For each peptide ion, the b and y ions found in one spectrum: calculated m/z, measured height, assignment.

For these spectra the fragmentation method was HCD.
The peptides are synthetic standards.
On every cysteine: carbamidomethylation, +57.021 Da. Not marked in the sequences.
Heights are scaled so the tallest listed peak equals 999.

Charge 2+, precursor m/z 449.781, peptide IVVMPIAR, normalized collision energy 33
175.12 146 y1
213.16 395 b2
228.65 77 y4(2+)
246.16 32 y2
312.23 63 b3
359.24 21 y3
456.29 466 y4
587.33 310 y5
686.40 999 y6
785.47 156 y7

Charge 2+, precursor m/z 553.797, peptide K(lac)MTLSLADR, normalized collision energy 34
175.12 213 y1
290.15 23 y2
332.16 167 b2
361.18 64 y3
433.21 182 b3
474.27 78 y4
561.30 335 y5
633.33 6 b5
674.38 251 y6
775.43 999 y7
906.47 313 y8

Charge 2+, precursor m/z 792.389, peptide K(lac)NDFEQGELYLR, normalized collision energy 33
175.12 568 y1
288.20 264 y2
315.17 599 b2
430.19 545 b3
451.27 194 y3
564.35 189 y4
750.41 999 y6
878.47 289 y7
1007.52 392 y8
1020.43 100 b8
1154.58 113 y9
1269.61 289 y10

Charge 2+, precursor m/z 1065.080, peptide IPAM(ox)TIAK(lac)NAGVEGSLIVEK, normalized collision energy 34
147.11 592 y1
211.14 421 b2
276.16 564 y2
282.18 331 b3
375.22 834 y3
429.22 500 b4
488.31 476 y4
530.26 850 b5
550.29 200 b10(2+)
578.81 397 b11(2+)
601.39 216 y5
628.34 163 b12(2+)
643.35 268 b6
714.39 262 b7
745.45 524 y7
874.49 561 y8
914.50 282 b8
1008.54 170 y19(2+)
1028.54 161 b9
1030.58 840 y10
1099.58 193 b10
1101.61 408 y11
1156.60 384 b11
1215.66 737 y12
1255.67 194 b12
1384.71 148 b13
1415.77 653 y13
1486.81 999 y14
1599.90 399 y15

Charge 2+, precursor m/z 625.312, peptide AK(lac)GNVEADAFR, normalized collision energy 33
175.12 149 y1
272.16 224 b2
290.15 14 y5(2+)
322.19 24 y2
329.18 61 b3
393.22 191 y3
443.22 37 b4
508.25 56 y4
542.29 29 b5
579.29 148 y5
589.79 16 y10(2+)
708.33 310 y6
807.40 157 y7
921.44 133 y8
978.46 999 y9

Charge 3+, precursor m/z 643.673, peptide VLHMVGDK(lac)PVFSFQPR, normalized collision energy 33
175.12 72 y1
213.16 15 b2
272.17 106 y2
350.22 226 b3
391.20 10 y6(2+)
400.23 61 y3
476.75 43 b8(2+)
481.26 184 b4
489.26 41 y8(2+)
525.28 49 b9(2+)
547.30 159 y4
574.81 10 b10(2+)
580.33 175 b5
589.32 11 y9(2+)
634.33 457 y5
637.35 34 b6
752.38 161 b7
781.40 999 y6
880.47 185 y7
952.49 419 b8
977.52 425 y8
1049.54 14 b9
1148.61 42 b10

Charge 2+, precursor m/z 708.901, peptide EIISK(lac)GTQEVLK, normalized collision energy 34
147.11 540 y1
243.13 761 b2
260.20 275 y2
356.22 82 b3
359.27 133 y3
487.78 112 y8(2+)
488.31 113 y4
616.37 99 y5
717.41 168 y6
774.44 956 y7
974.55 252 y8
1061.58 999 y9
1174.67 371 y10

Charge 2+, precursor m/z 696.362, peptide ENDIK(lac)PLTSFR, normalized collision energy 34
175.12 74 y1
244.09 20 b2
322.19 17 y2
359.12 166 b3
360.71 13 y6(2+)
409.22 42 y3
460.76 33 y7(2+)
472.20 24 b4
510.27 57 y4
623.35 29 y5
672.32 12 b5
720.40 999 y6
920.52 403 y7
1033.60 81 y8
1148.63 66 y9

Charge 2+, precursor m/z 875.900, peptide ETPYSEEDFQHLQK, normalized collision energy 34
147.11 215 y1
231.10 242 b2
275.17 247 y2
388.26 420 y3
525.31 443 y4
630.80 127 y10(2+)
653.37 109 y5
712.33 164 y11(2+)
760.85 677 y12(2+)
800.44 257 y6
915.47 377 y7
1044.51 299 y8
1173.55 277 y9
1260.59 999 y10
1423.65 251 y11
1520.70 245 y12

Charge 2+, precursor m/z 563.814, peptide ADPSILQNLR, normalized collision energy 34
175.12 187 y1
187.07 88 b2
284.12 18 b3
288.20 45 y2
322.20 10 y5(2+)
371.16 26 b4
402.25 125 y3
470.78 455 y8(2+)
484.24 15 b5
530.30 470 y4
643.39 999 y5
756.47 569 y6
843.50 894 y7
940.56 354 y8

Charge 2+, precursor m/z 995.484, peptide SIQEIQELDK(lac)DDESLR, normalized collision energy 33
175.12 243 y1
201.12 294 b2
288.20 71 y2
329.18 632 b3
375.24 280 y3
458.22 999 b4
504.28 375 y4
571.31 104 b5
619.30 401 y5
734.33 363 y6
828.41 59 b7
934.45 763 y7
1049.47 988 y8
1162.56 787 y9
1291.60 917 y10
1419.66 987 y11
1532.74 473 y12
1661.79 274 y13
1789.84 33 y14